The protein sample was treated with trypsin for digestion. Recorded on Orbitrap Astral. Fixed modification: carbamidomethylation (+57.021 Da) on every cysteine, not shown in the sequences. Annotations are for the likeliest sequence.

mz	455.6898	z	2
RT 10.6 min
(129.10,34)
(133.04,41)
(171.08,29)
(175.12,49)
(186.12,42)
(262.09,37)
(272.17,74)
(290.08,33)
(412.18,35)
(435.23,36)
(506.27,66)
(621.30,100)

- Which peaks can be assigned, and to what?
  621.30  y5+
272.17  y2+
506.27  y4+
175.12  y1+
133.04  a1+
262.09  a2+
435.23  y3+
290.08  b2+

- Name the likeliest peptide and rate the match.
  {"CEDAYPR": "99%"}

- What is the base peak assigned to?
  At m/z 621.30: y5+, corresponding to the last 5 residues (DAYPR), charge 1+.

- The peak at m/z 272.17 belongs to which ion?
  The ion at m/z 272.17 is y2+, corresponding to the last 2 residues (PR), charge 1+.

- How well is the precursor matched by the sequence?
  By calculation the m/z is 455.6898, which means an error of 0.0 ppm.